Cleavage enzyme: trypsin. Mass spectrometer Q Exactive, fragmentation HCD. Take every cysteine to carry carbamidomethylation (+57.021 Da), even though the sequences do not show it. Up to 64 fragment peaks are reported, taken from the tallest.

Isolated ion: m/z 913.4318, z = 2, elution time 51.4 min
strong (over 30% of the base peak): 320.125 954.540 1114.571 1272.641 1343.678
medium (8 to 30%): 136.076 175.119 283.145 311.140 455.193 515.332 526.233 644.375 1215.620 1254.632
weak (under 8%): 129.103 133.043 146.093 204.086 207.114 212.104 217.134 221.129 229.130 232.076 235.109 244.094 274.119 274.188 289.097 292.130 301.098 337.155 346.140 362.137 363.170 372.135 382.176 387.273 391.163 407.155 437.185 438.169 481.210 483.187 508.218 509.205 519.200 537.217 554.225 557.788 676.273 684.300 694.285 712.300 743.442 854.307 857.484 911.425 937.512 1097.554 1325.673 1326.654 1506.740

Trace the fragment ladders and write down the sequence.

With m/z 913.4318 and charge 2+, the precursor has a neutral mass of 1824.849 Da.

y series, reading in from the C-terminus, initial value water plus a proton (19.018):
y1 175.119: +156.101 = R
y2 274.188: +99.069 = V
y3 387.273: +113.085 = L/I
y4 515.332: +128.059 = Q
y5 644.375: +129.043 = E
y6 743.442: +99.067 = V
y7 857.484: +114.042 = N
y8 954.540: +97.056 = P
y9 1114.571: +160.031 = C(+57.02)
y10 1215.620: +101.049 = T
y11 1272.641: +57.021 = G
y12 1343.678: +71.037 = A
y13 1506.740: +163.062 = Y
From the end of the y ladder to the whole peptide (MH+): 319.12 = a stretch of undetermined residues

For the b series, read from the N-terminus and start from a proton (1.007):
b(n) 320.125: +319.118 = a stretch of undetermined residues
b(n) 483.187: +163.062 = Y
b(n) 554.225: +71.038 = A
b(n) 712.300: +158.075 = a gap consistent with A + S, or G + T

Together the steps give <gap 319.118>YAGTCPNVEQLVR, with each open stretch written as its mass. Mass does not tell L from I, so L stands for either.

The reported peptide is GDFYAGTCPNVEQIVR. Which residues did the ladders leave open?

319.118: GDF, 319.117 by calculation
Peptide mass: 1824.846 Da (calculated).

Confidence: 99%
Fragment ions: 954.540 is y8; 1272.641 is y11; 1114.571 is y9; 1343.678 is y12; 320.125 is b3; 136.076 is imm(Y); 1215.620 is y10; 644.375 is y5; 283.145 is FY-CO internal; 515.332 is y4; 175.119 is y1; 1254.632 is y11-H2O; 311.140 is FY internal; 526.233 is a5; 455.193 is a4; 554.225 is b5; 274.188 is y2; 292.130 is a3; 694.285 is b7-H2O; 1325.673 is y12-H2O; 387.273 is y3; 857.484 is y7; 743.442 is y6; 483.187 is b4; 235.109 is YA internal; 1326.654 is y12-NH3; 557.788 is y9²⁺; 133.043 is imm(C(cam)); 207.114 is YA-CO internal; 372.135 is CPN internal; 212.104 is PN internal; 937.512 is y8-NH3; 1097.554 is y9-NH3; 712.300 is b7; 382.176 is FYA internal; 1506.740 is y13; 684.300 is a7